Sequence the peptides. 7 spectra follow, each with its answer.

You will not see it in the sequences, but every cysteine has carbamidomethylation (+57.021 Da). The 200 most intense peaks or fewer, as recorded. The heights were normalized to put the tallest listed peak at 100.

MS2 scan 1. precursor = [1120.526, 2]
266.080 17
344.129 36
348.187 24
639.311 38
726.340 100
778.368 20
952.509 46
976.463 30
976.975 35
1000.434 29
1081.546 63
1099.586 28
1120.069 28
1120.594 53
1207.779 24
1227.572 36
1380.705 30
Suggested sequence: WTPMDVEDALELLSSGFSNK at M+1
Probability correct: 90%
Other possibilities: none found
Elemental formula: C99H151N23O34S
Cleavages seen: 7 of 19
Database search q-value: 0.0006
Protein match: Phosphatidylinositol 3-kinase catalytic subunit type 3 (NEMVEDRAFT_v1g91901, A7RSD9)
Fragment annotation: 726.340 is y7 | 1081.546 is y10 | 952.509 is y9 | 639.311 is y6 | 344.129 is int(PMD) | 976.463 is y18(2+) | 1380.705 is y13 | 348.187 is y3

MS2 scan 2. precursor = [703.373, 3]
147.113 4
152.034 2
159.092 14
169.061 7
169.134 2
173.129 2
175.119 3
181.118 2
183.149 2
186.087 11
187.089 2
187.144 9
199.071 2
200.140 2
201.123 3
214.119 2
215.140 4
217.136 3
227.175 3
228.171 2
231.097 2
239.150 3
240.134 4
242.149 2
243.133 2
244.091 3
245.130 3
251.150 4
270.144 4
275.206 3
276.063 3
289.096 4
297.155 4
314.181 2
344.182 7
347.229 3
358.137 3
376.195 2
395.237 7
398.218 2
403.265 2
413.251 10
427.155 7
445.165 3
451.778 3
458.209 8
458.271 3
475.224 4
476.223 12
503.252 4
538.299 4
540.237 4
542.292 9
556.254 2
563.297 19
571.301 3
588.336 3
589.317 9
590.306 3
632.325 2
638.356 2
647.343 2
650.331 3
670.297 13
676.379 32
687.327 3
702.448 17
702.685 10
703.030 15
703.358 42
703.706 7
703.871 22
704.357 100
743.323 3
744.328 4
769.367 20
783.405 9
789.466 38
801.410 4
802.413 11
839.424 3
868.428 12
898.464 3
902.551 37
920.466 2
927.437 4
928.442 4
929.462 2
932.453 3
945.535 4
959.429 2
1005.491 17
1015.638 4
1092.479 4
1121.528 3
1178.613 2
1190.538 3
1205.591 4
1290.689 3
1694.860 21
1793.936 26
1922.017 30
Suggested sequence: GQKVEFQDCLLLLCQKK at M+1
Probability correct: 99%
Other possibilities: none found
Elemental formula: C92H155N25O27S2
Cleavages seen: 14 of 16
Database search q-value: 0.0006
Protein match: Heat shock protein 60 (NEMVEDRAFT_v1g178049, A7RHS7)
Fragment annotation: 789.466 is y6 | 902.551 is y7 | 676.379 is y5 | 1922.017 is y15 | 1793.936 is y14 | 1694.860 is y13 | 563.297 is y4 | 186.087 is b2 | 413.251 is b4 | 783.405 is y12(2+) | 542.292 is b5 | 458.209 is b8-NH3(2+) | 169.061 is b2-NH3 | 395.237 is y6(2+) | 1015.638 is y8 | 297.155 is b3-NH3 | 147.113 is y1 | 1092.479 is b9 | 289.096 is int(CQ) | 275.206 is y2 | 588.336 is y9(2+) | 1290.689 is y10 | 932.453 is b8 | 244.091 is int(QD) | 276.063 is int(DC) | 451.778 is y7(2+) | 227.175 is int(LL) | 839.424 is y13-NH3(2+) | 403.265 is y3 | 228.171 is int(KV) | 314.181 is b3 | 187.089 is b2 13C

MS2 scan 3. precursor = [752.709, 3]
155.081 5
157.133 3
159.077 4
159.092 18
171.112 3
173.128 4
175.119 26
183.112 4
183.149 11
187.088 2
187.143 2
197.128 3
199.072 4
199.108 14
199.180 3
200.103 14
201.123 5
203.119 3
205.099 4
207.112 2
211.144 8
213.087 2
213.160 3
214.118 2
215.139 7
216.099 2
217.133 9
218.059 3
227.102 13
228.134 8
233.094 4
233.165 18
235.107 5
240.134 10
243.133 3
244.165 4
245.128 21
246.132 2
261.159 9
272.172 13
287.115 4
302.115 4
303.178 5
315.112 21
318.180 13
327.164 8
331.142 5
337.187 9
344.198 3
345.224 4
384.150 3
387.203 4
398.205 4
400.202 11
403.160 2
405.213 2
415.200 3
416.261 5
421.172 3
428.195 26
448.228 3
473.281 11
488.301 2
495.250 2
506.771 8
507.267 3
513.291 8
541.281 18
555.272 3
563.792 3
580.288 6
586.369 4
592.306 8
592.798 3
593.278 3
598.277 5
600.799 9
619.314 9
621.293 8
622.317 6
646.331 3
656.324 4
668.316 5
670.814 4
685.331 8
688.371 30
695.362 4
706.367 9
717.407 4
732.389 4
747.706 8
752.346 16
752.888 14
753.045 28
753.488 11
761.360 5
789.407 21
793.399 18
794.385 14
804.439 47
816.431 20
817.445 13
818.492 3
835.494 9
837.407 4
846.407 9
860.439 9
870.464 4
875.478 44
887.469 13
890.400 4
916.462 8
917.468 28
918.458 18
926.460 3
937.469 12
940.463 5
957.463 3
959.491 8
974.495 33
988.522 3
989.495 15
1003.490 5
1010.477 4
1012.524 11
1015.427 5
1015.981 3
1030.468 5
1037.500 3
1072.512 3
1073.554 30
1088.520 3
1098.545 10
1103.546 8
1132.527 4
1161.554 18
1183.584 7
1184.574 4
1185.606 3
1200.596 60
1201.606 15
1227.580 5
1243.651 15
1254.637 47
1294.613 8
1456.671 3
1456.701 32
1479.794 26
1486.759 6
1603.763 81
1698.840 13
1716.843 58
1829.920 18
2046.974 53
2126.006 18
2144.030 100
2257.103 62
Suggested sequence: MTSLFFGAAQPESAQSNALQR at M+2
Probability correct: 90%
Other possibilities: none found
Elemental formula: C97H152N28O32S
Cleavages seen: 11 of 20
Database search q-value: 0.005
Protein match: Nucleoporin Nup133/Nup155-like C-terminal domain-containing protein (NEMVEDRAFT_v1g242878, A7S4X1)
Fragment annotation: 1200.596 is y11 | 974.495 is y9 | 688.371 is y6 | 175.119 is y1 | 816.431 is y7 | 1201.606 is y11 13C | 887.469 is y8 | 400.202 is y7-NH3(2+) | 600.799 is y11(2+) | 1103.546 is y10 | 959.491 is y18-NH3(2+) | 1183.584 is y11-NH3 | 580.288 is b5 | 303.178 is y2 | 416.261 is y3 | 233.094 is b2 | 205.099 is a2 | 302.115 is b3-H2O | 656.324 is y12-NH3(2+) | 837.407 is b8-H2O | 415.200 is b4-H2O | 957.463 is y9-NH3

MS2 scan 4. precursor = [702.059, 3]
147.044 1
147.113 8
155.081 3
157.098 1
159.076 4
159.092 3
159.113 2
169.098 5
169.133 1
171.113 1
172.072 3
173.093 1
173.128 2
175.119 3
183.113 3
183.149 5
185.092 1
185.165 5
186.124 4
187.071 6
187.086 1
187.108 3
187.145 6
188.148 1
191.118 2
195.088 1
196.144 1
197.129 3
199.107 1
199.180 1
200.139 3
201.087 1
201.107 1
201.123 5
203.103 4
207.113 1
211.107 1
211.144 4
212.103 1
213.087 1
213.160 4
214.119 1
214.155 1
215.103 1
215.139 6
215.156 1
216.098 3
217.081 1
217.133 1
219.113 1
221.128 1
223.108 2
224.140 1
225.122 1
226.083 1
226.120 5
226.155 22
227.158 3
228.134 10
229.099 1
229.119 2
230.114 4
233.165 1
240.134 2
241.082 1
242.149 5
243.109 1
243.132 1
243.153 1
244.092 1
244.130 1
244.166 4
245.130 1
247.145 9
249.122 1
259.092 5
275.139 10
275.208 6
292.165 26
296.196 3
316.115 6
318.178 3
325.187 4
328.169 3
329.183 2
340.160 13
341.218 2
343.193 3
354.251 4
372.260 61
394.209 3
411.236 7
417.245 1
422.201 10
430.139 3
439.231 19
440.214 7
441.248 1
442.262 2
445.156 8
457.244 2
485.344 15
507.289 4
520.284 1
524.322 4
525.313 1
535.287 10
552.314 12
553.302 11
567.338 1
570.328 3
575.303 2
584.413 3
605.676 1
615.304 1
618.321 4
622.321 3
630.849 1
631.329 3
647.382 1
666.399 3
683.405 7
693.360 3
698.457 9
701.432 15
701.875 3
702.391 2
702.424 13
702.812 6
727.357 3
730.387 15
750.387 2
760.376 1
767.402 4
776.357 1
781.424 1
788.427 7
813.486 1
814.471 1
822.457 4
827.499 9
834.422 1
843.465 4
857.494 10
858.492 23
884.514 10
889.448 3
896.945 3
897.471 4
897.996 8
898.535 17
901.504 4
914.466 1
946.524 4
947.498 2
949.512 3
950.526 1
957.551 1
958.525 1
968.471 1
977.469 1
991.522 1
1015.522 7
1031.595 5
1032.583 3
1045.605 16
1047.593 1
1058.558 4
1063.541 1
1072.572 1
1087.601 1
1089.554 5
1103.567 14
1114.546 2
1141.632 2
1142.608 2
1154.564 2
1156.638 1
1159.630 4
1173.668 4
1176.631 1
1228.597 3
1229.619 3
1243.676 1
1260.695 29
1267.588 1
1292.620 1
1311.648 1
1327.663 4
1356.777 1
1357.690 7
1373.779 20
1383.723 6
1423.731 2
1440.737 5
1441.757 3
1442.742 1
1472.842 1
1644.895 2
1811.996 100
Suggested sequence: YKPAGNVLSQFAENVLPKK at M+1
Probability correct: 99%
Other possibilities: none found
Elemental formula: C97H155N25O27
Cleavages seen: 15 of 18
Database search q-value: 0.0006
Protein match: SCP domain-containing protein (NEMVEDRAFT_v1g196778, A7RGC8)
Fragment annotation: 1811.996 is y17 | 372.260 is y3 | 1260.695 is y11 | 292.165 is b2 | 226.155 is int(KP) | 1373.779 is y12 | 439.231 is int(PAGNV) | 898.535 is y8 | 1045.605 is y9 | 485.344 is y4 | 730.387 is b7 | 340.160 is int(PAGN) | 552.314 is int(PAGNVL) | 275.139 is b2-NH3 | 827.499 is y7 | 698.457 is y6 | 897.996 is y17-NH3(2+) | 147.113 is y1 | 275.208 is y2 | 183.149 is int(LP-CO) | 226.120 is int(PAG) | 201.123 is int(LS) | 169.098 is int(PA) | 185.165 is int(VL-CO) | 1058.558 is b10 | 843.465 is b8 | 211.144 is int(LP) | 1173.668 is y10 | 186.124 is int(NV-CO) | 213.160 is int(VL) | 822.457 is y15(2+) | 354.251 is y3-H2O | 183.113 is int(LS-H2O) | 584.413 is y5 | 216.098 is int(SQ) | 227.158 is int(KP) 13C | 172.072 is int(GN) | 173.128 is int(LS-CO) | 457.244 is b9-NH3(2+) | 702.391 is a7 | 191.118 is int(FA-CO) | 329.183 is int(LSQ) | 341.218 is y6-NH3(2+) | 219.113 is int(FA) | 243.109 is int(AGN) | 244.092 is int(EN) | 630.849 is y11(2+) | 201.087 is int(AE) | 1156.638 is y10-NH3 | 760.376 is b14(2+) | 1243.676 is y11-NH3 | 214.119 is int(NV) | 1472.842 is y13 | 226.083 is int(EN-H2O) | 173.093 is int(AE-CO)

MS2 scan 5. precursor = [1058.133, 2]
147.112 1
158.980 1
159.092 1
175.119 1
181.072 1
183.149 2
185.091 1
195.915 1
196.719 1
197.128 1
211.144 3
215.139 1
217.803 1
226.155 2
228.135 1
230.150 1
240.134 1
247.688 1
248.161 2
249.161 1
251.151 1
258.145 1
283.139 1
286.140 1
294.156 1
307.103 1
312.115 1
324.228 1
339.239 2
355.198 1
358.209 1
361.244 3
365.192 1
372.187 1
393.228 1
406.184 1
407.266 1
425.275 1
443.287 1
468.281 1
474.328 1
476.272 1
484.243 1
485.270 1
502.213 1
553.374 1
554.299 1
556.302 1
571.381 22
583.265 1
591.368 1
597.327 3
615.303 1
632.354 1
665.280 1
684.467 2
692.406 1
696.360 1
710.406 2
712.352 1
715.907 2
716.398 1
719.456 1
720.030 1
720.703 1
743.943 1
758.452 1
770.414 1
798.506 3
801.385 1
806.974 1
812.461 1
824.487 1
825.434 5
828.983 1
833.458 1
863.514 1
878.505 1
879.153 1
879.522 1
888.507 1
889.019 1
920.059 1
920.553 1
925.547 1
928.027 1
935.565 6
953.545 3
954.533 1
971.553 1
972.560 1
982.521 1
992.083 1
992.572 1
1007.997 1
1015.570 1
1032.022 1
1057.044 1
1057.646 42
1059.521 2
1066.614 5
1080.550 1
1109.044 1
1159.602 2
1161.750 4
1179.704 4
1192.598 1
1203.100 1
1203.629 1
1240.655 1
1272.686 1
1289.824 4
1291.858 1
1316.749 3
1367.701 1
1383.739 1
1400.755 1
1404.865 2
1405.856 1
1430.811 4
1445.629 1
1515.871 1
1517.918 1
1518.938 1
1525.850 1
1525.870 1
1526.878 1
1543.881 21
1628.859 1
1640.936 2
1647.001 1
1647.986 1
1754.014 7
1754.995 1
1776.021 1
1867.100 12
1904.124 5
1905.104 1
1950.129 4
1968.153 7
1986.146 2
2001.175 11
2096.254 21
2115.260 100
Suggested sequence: IPKEELDKILHNIPLLTK at M+1
Probability correct: 99%
Other possibilities: none found
Elemental formula: C98H168N24O27
Cleavages seen: 17 of 17
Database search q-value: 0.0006
Protein match: FAS1 domain-containing protein (NEMVEDRAFT_v1g957, A7SGF8)
Fragment annotation: 571.381 is y5 | 1543.881 is b13 | 1867.100 is b16 | 2001.175 is y17 | 1754.014 is b15 | 1968.153 is b17 | 935.565 is y8 | 825.434 is b7 | 1066.614 is b9 | 1904.124 is y16 | 1289.824 is y11 | 1179.704 is b10 | 1430.811 is b12 | 1161.750 is y10 | 1950.129 is b17-H2O | 798.506 is y7 | 1316.749 is b11 | 597.327 is b5 | 361.244 is y3 | 211.144 is b2 | 226.155 is int(PK) | 684.467 is y6 | 1640.936 is b14 | 710.406 is b6 | 1404.865 is y12 | 183.149 is a2 | 248.161 is y2 | 339.239 is b3 | 715.907 is b12(2+) | 468.281 is b4 | 324.228 is int(IPL) | 147.112 is y1 | 1517.918 is y13 | 425.275 is int(PLLT) | 474.328 is y4 | 1526.878 is b13-NH3 | 888.507 is y15(2+) | 1405.856 is y12 13C | 712.352 is int(PKEELD) | 553.374 is y5-H2O | 1525.870 is b13-H2O | 1647.001 is y14 | 215.139 is int(LT) | 925.547 is b16-NH3(2+) | 992.083 is y17-H2O(2+) | 1776.021 is y15 | 258.145 is int(KE) | 879.522 is y15-H2O(2+) | 251.151 is int(LH) | 355.198 is int(PKE) | 228.135 is int(NI) | 992.572 is y17-NH3(2+) | 230.150 is y2-H2O | 365.192 is int(LHN) | 692.406 is b6-H2O | 197.128 is int(LT-H2O) | 240.134 is int(KE-H2O) | 484.243 is int(PKEE) | 812.461 is b14-NH3(2+) | 249.161 is y2 13C

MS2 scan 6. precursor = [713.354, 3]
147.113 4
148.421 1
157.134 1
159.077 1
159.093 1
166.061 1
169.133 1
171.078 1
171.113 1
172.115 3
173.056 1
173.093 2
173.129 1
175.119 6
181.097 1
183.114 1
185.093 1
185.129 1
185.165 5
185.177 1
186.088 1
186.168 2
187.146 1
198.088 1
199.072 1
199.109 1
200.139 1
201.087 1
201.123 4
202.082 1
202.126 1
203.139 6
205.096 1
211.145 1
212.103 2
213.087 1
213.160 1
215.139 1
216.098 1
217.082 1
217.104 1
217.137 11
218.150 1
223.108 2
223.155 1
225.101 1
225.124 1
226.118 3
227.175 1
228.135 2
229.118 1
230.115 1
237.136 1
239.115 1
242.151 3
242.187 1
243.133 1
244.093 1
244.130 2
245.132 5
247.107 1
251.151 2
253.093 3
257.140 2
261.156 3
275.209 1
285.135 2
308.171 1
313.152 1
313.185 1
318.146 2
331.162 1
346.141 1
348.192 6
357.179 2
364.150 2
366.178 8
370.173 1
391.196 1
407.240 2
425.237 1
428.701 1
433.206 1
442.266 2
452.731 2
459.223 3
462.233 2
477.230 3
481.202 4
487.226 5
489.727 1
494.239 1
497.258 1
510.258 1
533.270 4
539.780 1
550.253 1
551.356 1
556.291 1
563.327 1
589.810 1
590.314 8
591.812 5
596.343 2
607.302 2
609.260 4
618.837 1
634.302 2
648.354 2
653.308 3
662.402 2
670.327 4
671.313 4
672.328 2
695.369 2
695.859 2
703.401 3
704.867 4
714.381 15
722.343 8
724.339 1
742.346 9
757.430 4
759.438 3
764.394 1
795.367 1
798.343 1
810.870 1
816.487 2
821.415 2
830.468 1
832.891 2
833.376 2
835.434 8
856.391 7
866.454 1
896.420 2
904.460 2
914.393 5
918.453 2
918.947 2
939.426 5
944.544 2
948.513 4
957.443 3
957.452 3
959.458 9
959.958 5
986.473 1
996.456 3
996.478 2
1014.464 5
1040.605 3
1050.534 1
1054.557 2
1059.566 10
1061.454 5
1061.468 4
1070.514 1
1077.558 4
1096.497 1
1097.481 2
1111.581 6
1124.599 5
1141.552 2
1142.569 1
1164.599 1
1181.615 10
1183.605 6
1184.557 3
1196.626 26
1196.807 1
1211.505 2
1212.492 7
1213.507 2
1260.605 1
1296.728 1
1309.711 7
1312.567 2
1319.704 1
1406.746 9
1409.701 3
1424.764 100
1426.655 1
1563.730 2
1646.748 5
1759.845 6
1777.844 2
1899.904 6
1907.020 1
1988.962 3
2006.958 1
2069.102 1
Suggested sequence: DRGGTPSANTGPTVDHTLGTAL
Probability correct: 90%
Other possibilities: none found
Elemental formula: C88H144N28O34
Cleavages seen: 12 of 21
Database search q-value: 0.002
Protein match: MAM and LDL-receptor class A domain-containing protein (NEMVEDRAFT_v1g239043, A7RL31)
Fragment annotation: 1181.615 is y12 | 742.346 is b8 | 959.458 is b20-H2O(2+) | 856.391 is b9 | 203.139 is y2 | 1759.845 is b18-H2O | 959.958 is b20-H2O(2+) 13C | 1014.464 is b11 | 939.426 is b10-H2O | 487.226 is b5 | 1124.599 is y11 | 1646.748 is b17-H2O | 671.313 is b7 | 1988.962 is b21-H2O | 957.443 is b10 | 996.456 is b11-H2O | 653.308 is b7-H2O | 1563.730 is b16 | 832.891 is b17(2+) | 1777.844 is b18 | 2006.958 is b21 | 724.339 is b8-H2O | 986.473 is a11 | 1426.655 is b15 | 428.701 is b9(2+) | 185.129 is y2-H2O

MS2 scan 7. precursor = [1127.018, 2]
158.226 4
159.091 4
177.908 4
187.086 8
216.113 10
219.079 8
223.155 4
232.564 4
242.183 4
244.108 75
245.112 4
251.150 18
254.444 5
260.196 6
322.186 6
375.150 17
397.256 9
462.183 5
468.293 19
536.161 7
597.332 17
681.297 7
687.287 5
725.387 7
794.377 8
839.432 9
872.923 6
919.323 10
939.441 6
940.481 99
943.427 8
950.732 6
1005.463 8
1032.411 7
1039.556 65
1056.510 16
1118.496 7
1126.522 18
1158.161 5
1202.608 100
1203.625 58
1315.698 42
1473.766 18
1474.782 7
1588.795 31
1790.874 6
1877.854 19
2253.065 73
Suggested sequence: GWMSSDDGTIYVTNQEAHIK at M+1
Probability correct: 99%
Other possibilities: none found
Elemental formula: C97H146N26O34S
Cleavages seen: 15 of 19
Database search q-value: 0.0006
Fragment annotation: 1202.608 is y10 | 940.481 is y8 | 244.108 is b2 | 1039.556 is y9 | 1315.698 is y11 | 1588.795 is y14 | 468.293 is y4 | 1877.854 is y17 | 1126.522 is precursor(2+) | 1473.766 is y13 | 251.150 is int(HI) | 597.332 is y5 | 375.150 is b3 | 919.323 is b9-H2O | 216.113 is a2 | 397.256 is y3 | 839.432 is y7 | 219.079 is int(MS) | 1474.782 is y13 13C | 725.387 is y6 | 1032.411 is b10-H2O | 260.196 is y2 | 939.441 is y17(2+) | 1790.874 is y16 | 322.186 is int(AHI) | 462.183 is b4 | 245.112 is b2 13C | 159.091 is immonium W | 223.155 is int(HI-CO) | 242.183 is y2-H2O

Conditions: The analysed material came from Nematostella vectensis. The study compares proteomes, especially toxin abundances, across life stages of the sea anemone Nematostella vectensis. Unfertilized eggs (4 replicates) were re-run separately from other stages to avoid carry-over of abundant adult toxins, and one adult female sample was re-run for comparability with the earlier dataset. enzyme=trypsin. Instrument for these spectra: Q Exactive. Note that fragments of known charge are reported as if singly charged.